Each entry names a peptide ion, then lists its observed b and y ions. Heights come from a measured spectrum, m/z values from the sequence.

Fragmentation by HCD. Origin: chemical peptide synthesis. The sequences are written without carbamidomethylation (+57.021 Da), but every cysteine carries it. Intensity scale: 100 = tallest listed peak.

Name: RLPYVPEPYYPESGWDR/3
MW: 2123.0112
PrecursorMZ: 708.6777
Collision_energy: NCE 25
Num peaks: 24
175.1190 4 y1
270.1924 1 b2
363.7185 4 b6++
423.6907 51 y7++
428.2398 4 b7++
476.7662 11 b8++
505.2223 22 y8++
530.3085 7 b4
533.2466 4 y4
558.2979 6 b9++
620.2787 11 y5
629.3770 58 b5
635.2804 46 y10++
639.8295 11 b10++
748.3281 10 y12++
749.3213 10 y6
846.3741 100 y7
855.4723 60 b7
1009.4374 18 y8
1115.5884 31 b9
1172.5007 4 y9
1269.5535 14 y10
1278.6517 14 b10
1495.6488 1 y12

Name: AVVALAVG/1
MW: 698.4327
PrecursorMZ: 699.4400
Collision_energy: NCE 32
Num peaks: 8
171.1128 31 b2
175.1077 7 y2
246.1448 2 y3
270.1812 72 b3
341.2183 100 b4
454.3024 59 b5
525.3395 59 b6
624.4079 3 b7

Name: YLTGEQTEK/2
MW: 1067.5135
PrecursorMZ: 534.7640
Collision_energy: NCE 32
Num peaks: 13
147.1128 6 y1
276.1554 4 y2
277.1547 36 b2
377.2031 13 y3
378.2024 5 b3
396.6903 4 y7++
505.2617 8 y4
634.3043 5 y5
691.3257 24 y6
692.3250 5 b6
792.3734 100 y7
793.3727 27 b7
905.4575 12 y8

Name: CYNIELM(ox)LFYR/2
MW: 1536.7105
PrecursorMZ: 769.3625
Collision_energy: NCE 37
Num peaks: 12
175.1190 37 y1
324.1013 73 b2
338.1823 27 y2
438.1442 100 b3
485.2507 27 y3
551.2283 8 b4
598.3348 31 y4
745.3702 13 y5
858.4542 20 y6
987.4968 32 y7
1100.5809 12 y8
1214.6238 15 y9

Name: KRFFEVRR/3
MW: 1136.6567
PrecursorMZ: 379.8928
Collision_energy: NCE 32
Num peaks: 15
166.1137 1 y2++
175.1190 37 y1
215.6479 100 y3++
285.2033 5 b2
331.2201 2 y2
353.7034 4 y5++
427.2376 22 y6++
430.2885 2 y3
432.2718 1 b3
482.2798 4 b7++
559.3311 2 y4
579.3401 4 b4
706.3995 2 y5
708.3828 24 b5
807.4512 2 b6

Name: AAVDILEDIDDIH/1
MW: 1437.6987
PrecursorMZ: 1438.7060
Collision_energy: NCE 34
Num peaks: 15
143.0815 19 b2
156.0768 93 y1
269.1608 34 y2
357.1768 100 b4
384.1878 24 y3
470.2609 72 b5
499.2147 27 y4
583.3450 29 b6
612.2988 16 y5
712.3876 14 b7
727.3257 16 y6
827.4146 19 b8
856.3683 12 y7
969.4524 10 y8
1082.5364 9 y9

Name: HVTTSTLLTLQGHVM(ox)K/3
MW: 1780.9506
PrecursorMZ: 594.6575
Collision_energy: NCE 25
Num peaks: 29
147.1128 17 y1
237.1346 56 b2
294.1482 18 y2
338.1823 3 b3
358.1814 4 y6++
370.7005 23 b7++
393.2166 13 y3
414.7234 13 y7++
427.2425 27 b8++
465.2473 27 y8++
477.7664 39 b9++
521.7893 10 y9++
530.2755 17 y4
587.2970 54 y5
627.3097 35 b6
672.3712 5 y12++
695.3779 22 b13++
715.3556 55 y6
722.8951 5 y13++
740.3937 68 b7
744.9121 16 b14++
773.4189 100 y14++
818.4298 21 b15++
822.9531 28 y15++
828.4396 43 y7
853.4778 35 b8
929.4873 66 y8
954.5255 17 b9
1042.5714 23 y9

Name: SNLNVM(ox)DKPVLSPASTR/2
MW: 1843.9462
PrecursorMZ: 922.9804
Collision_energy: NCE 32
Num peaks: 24
175.1190 4 y1
202.0822 22 b2
276.1666 1 y2
315.1663 11 b3
363.1987 2 y3
429.2092 16 b4
528.2776 14 b5
531.2885 21 y5
618.3206 21 y6
659.3452 6 y12++
675.3130 2 b6
708.8794 6 y13++
731.4046 13 y7
765.9009 6 y14++
822.4429 5 y15++
830.4730 5 y8
918.4349 1 b8
927.5258 100 y9
1055.6207 23 y10
1170.6477 15 y11
1227.6401 2 b11
1317.6831 10 y12
1416.7516 2 y13
1530.7944 2 y14

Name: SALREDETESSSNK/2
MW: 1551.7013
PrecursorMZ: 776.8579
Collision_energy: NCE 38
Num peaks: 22
147.1128 61 y1
159.0764 19 b2
261.1557 75 y2
348.1878 49 y3
428.2616 21 b4
435.2198 26 y4
516.2357 8 b9++
522.2518 28 y5
557.3042 9 b5
559.7516 6 b10++
672.3311 100 b6
752.3421 8 y7
801.3737 77 b7
881.3847 7 y8
902.4214 40 b8
996.4116 10 y9
1031.4640 98 b9
1118.4960 38 b10
1125.4542 7 y10
1205.5281 29 b11
1292.5601 32 b12
1406.6030 27 b13

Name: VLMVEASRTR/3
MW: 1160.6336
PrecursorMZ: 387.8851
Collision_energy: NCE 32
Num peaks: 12
175.1190 17 y1
213.1598 10 b2
276.1666 4 y2
295.6721 15 y5++
360.1934 9 y6++
409.7276 30 y7++
475.2478 100 y8++
519.2997 2 y4
531.7899 40 y9++
590.3369 4 y5
719.3795 9 y6
818.4479 4 y7

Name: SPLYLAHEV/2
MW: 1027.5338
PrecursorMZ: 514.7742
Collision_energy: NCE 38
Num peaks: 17
118.0863 6 y1
185.0921 80 b2
228.1161 4 y4++
247.1288 4 y2
298.1761 27 b3
366.1898 6 y6++
384.1878 100 y3
391.7134 2 b7++
455.2249 41 y4
456.2347 5 b8++
461.2395 3 b4
471.2582 5 y8++
568.3090 23 y5
574.3235 2 b5
645.3607 4 b6
731.3723 39 y6
844.4564 20 y7

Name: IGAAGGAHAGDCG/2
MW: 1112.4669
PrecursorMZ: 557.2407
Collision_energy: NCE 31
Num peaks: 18
171.1128 82 b2
236.0699 17 y2
242.1499 61 b3
313.1870 16 b4
436.6694 10 y10++
472.1880 8 y11++
479.1555 4 y5
500.6987 4 y12++
616.2144 14 y6
635.3260 3 b8
687.2515 5 y7
706.3631 4 b9
744.2729 20 y8
801.2944 100 y9
872.3315 61 y10
878.4115 8 b11
943.3687 36 y11
1000.3901 90 y12